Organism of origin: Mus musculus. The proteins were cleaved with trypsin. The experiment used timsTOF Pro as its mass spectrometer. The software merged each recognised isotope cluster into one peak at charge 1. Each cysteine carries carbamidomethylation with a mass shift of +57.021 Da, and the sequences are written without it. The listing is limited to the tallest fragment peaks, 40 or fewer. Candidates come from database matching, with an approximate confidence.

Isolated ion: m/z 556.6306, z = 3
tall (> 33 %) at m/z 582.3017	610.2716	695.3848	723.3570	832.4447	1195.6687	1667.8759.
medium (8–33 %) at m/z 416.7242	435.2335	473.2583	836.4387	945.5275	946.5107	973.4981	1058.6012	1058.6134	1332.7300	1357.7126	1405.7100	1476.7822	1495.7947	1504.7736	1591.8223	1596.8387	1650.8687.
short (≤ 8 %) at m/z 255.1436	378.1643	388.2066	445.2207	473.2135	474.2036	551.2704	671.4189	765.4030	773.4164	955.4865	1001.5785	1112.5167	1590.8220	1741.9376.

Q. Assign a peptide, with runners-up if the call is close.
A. ATYHHIIHLFYPR
Confidence in the match: high, 99%

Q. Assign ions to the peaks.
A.
y4 582.30
y5 695.38
precursor 1667.88
y9 1195.67
b5 610.27
y6 832.44
b6 723.36
y10 1332.73
y11 1495.79
b7 836.44
b8 973.50
y7 945.53
y12 1596.84
y8 1058.61
y3 435.23
y6 2+ 416.72
a4 445.22
YHHI internal 551.27
b4 473.21
HHI internal 388.21
y2-NH3 255.14
b8-H2O 955.49

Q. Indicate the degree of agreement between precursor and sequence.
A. Theory gives m/z 556.6317; the error is then -2.0 ppm.

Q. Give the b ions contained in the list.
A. b4, b5, b6, b7 and b8.